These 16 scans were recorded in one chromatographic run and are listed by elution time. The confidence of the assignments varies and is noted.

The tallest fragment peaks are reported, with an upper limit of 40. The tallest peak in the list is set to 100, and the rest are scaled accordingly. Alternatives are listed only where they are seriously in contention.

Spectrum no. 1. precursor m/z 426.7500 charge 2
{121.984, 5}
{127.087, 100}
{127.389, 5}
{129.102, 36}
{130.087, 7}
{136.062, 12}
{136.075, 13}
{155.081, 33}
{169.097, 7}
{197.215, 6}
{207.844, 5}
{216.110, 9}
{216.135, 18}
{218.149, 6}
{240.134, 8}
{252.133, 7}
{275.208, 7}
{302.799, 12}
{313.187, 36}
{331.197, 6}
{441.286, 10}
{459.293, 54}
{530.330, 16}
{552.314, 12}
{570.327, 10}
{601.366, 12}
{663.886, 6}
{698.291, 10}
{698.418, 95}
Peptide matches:
1. GPPAAPSKK, 0.99
Mods: none; Formula: C38H65N11O11; Matched intensity: 81%
Ions assigned: 127.087: a2, 698.418: y7, 459.293: y4, 129.102: y1-H2O, 313.187: internal PSK, 155.081: b2, 216.135: internal SK, 530.330: y5, 552.314: internal PAAPSK, 601.366: y6, 441.286: y4-H2O, 240.134: internal PAA, 130.087: y1-NH3, 275.208: y2, 252.133: b3, 169.097: internal PA

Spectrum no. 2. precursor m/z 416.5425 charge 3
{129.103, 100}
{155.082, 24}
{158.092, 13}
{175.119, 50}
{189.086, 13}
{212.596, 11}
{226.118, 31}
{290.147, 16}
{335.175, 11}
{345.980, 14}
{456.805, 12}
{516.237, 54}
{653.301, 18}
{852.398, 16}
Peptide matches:
1. APGAVAQHPEDR, 0.99
Mods: none; Formula: C52H82N18O18; Matched intensity: 58%
Ions assigned: 516.237: y4, 175.119: y1, 226.118: b3, 155.082: internal PG, 653.301: y5, 852.398: y7, 290.147: y2, 158.092: y1-NH3

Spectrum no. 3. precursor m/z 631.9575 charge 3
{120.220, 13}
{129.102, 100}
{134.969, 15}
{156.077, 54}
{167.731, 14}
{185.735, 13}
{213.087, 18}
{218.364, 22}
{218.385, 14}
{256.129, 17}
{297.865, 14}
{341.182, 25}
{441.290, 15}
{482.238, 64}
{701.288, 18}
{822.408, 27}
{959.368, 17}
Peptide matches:
1. EEKNDNNDIPDKPSAAH, 0.90
Mods: none; Formula: C77H120N24O32; Matched intensity: 44%
Ions assigned: 482.238: y5, 156.077: y1, 822.408: y8, 341.182: internal PDK, 959.368: b8, 256.129: internal PSA

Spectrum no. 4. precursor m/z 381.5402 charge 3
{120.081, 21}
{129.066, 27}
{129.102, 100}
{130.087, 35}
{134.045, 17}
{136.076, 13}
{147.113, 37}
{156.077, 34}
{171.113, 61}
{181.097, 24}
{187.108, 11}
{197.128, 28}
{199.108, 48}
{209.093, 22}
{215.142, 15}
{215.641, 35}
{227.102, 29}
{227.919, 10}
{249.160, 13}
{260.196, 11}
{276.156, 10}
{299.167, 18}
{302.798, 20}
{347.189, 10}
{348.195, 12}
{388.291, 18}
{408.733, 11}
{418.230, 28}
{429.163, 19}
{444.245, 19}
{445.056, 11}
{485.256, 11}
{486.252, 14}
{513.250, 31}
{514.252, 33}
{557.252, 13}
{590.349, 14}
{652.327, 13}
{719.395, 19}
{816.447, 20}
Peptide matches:
1. GAPTPESDKLK, 0.99
Mods: none; Formula: C49H83N13O18; Matched intensity: 35%
Ions assigned: 129.102: y1-H2O, 147.113: y1, 130.087: y1-NH3, 129.066: b2, 816.447: y7, 444.245: internal SDKL, 429.163: internal PESD, 719.395: y6, 388.291: y3, 590.349: y5, 260.196: y2, 408.733: y7²⁺

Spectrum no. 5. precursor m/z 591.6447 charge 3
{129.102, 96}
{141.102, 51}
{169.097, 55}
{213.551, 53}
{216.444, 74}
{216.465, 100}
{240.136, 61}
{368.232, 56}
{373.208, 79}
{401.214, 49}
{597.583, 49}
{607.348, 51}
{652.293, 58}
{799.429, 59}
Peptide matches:
1. APAKPAAPAAEPEAQPEK, 0.85
Mods: none; Formula: C78H125N21O26; Matched intensity: 57%
Ions assigned: 129.102: y1-H2O, 373.208: y3, 240.136: b3, 652.293: internal PEAQPE, 368.232: b4, 169.097: b2, 141.102: a2, 607.348: b7

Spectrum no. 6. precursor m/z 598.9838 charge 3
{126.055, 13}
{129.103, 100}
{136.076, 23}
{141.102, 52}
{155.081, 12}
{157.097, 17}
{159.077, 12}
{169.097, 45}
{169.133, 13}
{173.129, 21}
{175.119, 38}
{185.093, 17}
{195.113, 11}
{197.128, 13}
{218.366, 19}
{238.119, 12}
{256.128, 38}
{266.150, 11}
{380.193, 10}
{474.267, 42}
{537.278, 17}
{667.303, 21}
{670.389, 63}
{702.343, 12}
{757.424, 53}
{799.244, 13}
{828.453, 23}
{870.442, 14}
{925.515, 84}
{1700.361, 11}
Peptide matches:
1. EAKSQASPAPASPVVAER, 0.90
Mods: none; Formula: C76H127N23O27; Matched intensity: 47%
Ions assigned: 925.515: y9, 670.389: y6, 757.424: y7, 474.267: y4, 256.128: internal ASP, 175.119: y1, 828.453: y8, 870.442: b9, 702.343: b7, 238.119: internal ASP-H2O, 266.150: internal PAP

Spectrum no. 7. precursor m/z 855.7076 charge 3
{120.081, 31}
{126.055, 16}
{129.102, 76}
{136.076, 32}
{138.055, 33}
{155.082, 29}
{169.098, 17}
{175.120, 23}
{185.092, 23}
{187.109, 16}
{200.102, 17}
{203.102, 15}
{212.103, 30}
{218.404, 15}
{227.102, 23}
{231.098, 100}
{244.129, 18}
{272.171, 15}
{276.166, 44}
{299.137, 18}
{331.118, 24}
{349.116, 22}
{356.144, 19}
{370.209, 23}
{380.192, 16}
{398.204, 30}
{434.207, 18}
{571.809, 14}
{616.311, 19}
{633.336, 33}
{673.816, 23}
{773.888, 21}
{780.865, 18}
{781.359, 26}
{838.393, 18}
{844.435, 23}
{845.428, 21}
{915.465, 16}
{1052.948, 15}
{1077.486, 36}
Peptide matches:
1. GSM(+15.99)GLNGDAADVDIDENRENAETR, 0.85
Mods: oxidation on M3; Formula: C99H161N33O45S; Matched intensity: 17%
Ions assigned: 276.166: y2, 398.204: b5-CH4SO, 673.816: y11²⁺, 175.120: y1, 349.116: b4, 780.865: y13²⁺, 838.393: y14²⁺

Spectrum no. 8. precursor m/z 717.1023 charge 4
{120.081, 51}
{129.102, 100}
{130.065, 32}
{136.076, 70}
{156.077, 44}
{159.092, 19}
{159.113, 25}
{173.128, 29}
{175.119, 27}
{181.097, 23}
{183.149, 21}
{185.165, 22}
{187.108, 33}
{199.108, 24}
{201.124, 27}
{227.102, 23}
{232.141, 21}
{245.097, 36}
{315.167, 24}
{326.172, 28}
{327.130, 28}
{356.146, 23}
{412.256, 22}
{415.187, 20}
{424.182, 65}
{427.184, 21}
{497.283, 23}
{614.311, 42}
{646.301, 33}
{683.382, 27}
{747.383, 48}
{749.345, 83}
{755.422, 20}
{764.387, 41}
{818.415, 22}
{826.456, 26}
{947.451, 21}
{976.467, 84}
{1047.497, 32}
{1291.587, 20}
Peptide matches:
1. LVQDAEVAPPNDPIDPM(+15.99)APDSSTKEGR, 0.85
Mods: oxidation on M17; Formula: C120H193N33O46S; Matched intensity: 32%
Ions assigned: 976.467: y9, 424.182: internal PPND, 764.387: y7, 646.301: y12²⁺, 1047.497: y10, 326.172: internal DPI, 327.130: internal PND, 175.119: y1, 315.167: internal KEG, 181.097: y3²⁺, 185.165: a2, 232.141: y2, 1291.587: y12

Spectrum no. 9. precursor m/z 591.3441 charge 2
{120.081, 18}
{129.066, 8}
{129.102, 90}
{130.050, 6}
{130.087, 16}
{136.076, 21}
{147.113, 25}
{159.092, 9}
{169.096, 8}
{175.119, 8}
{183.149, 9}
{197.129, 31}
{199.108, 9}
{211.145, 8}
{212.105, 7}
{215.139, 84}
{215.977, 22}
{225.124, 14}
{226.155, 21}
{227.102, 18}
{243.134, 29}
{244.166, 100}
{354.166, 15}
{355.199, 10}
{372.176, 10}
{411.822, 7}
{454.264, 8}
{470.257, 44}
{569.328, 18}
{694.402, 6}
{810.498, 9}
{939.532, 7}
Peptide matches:
1. EIELKVPEPK, 0.99
Mods: none; Formula: C54H92N12O17; Matched intensity: 80%
Ions assigned: 244.166: y2, 129.102: y1-H2O, 215.139: a2, 470.257: y4, 197.129: internal VP, 243.134: b2, 147.113: y1, 226.155: y2-H2O, 569.328: y5, 227.102: internal PE, 130.087: y1-NH3, 354.166: b3-H2O, 225.124: b2-H2O, 372.176: b3, 355.199: y3-H2O, 199.108: internal PE-CO, 810.498: y7, 454.264: internal KVPE, 694.402: b6-H2O

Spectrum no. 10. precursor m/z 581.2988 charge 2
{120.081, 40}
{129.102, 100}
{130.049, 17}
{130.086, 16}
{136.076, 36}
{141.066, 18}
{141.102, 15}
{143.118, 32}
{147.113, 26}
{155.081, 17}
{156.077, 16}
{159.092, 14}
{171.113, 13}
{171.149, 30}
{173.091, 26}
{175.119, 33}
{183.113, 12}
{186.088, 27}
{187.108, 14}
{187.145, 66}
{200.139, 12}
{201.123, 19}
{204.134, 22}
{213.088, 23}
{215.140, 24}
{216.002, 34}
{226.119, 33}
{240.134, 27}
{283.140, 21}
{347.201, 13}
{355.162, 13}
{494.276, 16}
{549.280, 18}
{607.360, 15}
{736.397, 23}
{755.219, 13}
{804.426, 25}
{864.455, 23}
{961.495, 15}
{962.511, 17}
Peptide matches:
1. AEPQELFATR, 0.99
Mods: none; Formula: C51H80N14O17; Matched intensity: 22%
Ions assigned: 120.081: Imm-F, 175.119: y1, 173.091: a2, 864.455: y7, 736.397: y6, 494.276: y4, 607.360: y5, 961.495: y8, 355.162: internal EPQ, 347.201: y3

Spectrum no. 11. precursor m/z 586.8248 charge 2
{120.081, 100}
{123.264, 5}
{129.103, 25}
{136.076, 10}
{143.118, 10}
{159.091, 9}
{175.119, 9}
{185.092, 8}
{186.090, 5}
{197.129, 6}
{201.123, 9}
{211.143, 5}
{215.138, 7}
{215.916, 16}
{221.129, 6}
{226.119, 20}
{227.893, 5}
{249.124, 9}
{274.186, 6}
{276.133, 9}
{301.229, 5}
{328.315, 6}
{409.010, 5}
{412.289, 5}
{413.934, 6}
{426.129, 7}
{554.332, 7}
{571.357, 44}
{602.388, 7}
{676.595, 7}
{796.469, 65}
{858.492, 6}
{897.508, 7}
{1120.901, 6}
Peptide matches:
1. GAFTPQPLSVR, 0.99
Mods: none; Formula: C53H85N15O15; Matched intensity: 64%
Ions assigned: 120.081: Imm-F, 796.469: y7, 571.357: y5, 226.119: internal PQ, 249.124: internal FT, 276.133: b3, 175.119: y1, 201.123: internal LS, 554.332: y5-NH3, 897.508: y8, 221.129: internal FT-CO, 274.186: y2, 211.143: internal PL

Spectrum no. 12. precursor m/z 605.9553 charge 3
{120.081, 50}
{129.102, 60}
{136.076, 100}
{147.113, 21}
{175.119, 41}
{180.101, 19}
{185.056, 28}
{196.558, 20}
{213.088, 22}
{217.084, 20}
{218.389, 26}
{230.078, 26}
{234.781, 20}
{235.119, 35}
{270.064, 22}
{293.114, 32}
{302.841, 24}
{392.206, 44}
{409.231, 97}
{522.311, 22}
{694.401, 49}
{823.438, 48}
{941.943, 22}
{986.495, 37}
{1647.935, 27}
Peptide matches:
1. DNDTGDVLYEATLPHR, 0.90
Mods: none; Formula: C77H118N22O29; Matched intensity: 60%
Ions assigned: 136.076: Imm-Y, 409.231: y3, 694.401: y6, 823.438: y7, 392.206: y3-NH3, 175.119: y1, 986.495: y8, 235.119: internal PH, 293.114: internal YE, 230.078: b2, 522.311: y4, 217.084: internal DT

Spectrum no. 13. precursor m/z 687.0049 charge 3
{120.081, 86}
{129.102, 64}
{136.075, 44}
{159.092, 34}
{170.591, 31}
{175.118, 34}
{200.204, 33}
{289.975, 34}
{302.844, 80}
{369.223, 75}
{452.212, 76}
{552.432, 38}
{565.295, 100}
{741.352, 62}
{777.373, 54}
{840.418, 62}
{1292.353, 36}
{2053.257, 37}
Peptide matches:
1. PPQEIPDVEDVVEENPPR, 0.90
Mods: none; Formula: C89H139N23O33; Matched intensity: 47%
Ions assigned: 565.295: b5, 452.212: b4, 369.223: y3, 741.352: y6, 840.418: y7, 777.373: b7, 175.118: y1

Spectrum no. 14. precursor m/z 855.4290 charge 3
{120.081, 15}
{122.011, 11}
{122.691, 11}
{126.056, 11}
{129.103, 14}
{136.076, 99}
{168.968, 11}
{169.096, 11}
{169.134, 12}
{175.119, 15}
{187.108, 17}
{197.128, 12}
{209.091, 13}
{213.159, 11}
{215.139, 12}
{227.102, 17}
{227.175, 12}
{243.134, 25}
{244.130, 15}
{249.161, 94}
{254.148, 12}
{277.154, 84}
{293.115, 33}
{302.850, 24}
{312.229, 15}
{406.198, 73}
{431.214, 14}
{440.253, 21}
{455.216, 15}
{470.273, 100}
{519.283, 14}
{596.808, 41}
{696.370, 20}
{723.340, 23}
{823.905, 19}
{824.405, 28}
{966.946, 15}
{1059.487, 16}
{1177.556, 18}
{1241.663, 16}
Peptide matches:
1. LYELLGNDPELDPNREPEPPTR, 0.90
Mods: none; Formula: C112H174N30O39; Matched intensity: 72%
Ions assigned: 470.273: y4, 136.076: Imm-Y, 249.161: a2, 277.154: b2, 406.198: b3, 596.808: y10²⁺, 293.115: internal YE, 824.405: y14²⁺ isotope, 243.134: internal EL, 723.340: internal PNREPE, 696.370: y6, 823.905: y14²⁺, 227.102: internal PE, 966.946: y17²⁺, 175.119: y1, 455.216: internal DPEL, 519.283: b4, 209.091: internal PE-H2O, 215.139: internal EL-CO, 227.175: internal LL

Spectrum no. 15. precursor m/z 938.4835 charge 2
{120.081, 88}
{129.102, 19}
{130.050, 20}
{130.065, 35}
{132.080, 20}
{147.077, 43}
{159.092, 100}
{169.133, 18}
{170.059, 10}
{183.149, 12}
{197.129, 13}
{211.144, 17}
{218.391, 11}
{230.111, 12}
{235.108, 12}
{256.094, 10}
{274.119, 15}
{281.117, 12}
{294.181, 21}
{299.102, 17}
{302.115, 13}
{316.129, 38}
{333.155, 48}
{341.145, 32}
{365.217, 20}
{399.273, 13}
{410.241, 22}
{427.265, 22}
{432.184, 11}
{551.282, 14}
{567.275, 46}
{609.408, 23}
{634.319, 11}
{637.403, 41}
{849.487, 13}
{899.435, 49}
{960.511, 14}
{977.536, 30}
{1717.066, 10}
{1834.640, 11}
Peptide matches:
1. KANLPLPDQPPVASDWQ, 0.90
Mods: none; Formula: C85H130N22O26; Matched intensity: 72%
Ions assigned: 159.092: Imm-W, 899.435: y8, 333.155: y2, 567.275: internal PPVASD, 147.077: y1, 637.403: b6, 316.129: y2-NH3, 341.145: internal PDQ, 977.536: b9, 609.408: a6, 427.265: b4, 410.241: b4-NH3, 294.181: internal PPV, 365.217: internal PPVA, 130.050: y1-NH3, 169.133: internal PV-CO, 211.144: internal LP, 274.119: internal DW-CO, 960.511: b9-NH3, 551.282: internal PLPDQ, 399.273: a4, 302.115: internal DW, 197.129: internal PV, 849.487: b8, 183.149: internal LP-CO, 634.319: internal PDQPPV

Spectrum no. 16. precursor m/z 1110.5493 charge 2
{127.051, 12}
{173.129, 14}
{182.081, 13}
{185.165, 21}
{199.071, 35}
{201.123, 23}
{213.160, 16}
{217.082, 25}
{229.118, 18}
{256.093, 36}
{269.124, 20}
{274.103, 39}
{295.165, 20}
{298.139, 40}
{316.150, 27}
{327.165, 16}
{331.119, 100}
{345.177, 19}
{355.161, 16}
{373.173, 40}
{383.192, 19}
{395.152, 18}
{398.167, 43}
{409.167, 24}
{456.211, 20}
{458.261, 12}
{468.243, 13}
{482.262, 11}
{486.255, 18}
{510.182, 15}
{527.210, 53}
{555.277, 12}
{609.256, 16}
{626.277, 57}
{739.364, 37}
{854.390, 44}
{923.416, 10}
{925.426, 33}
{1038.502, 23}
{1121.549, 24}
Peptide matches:
1. ESVPGNEEVIDAITVGSEVLY, 0.60
Ions assigned: 298.139: b3-H2O, 199.071: b2-H2O, 316.150: b3, 217.082: b2, 295.165: y2, 182.081: y1, 923.416: b9-H2O

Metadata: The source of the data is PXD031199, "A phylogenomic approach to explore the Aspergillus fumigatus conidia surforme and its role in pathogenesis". Sample conditions: material: conidial surface peptides (trypsin shaving); medium: potato dextrose agar. Digest: trypsin. Analysis was carried out on Q Exactive HF.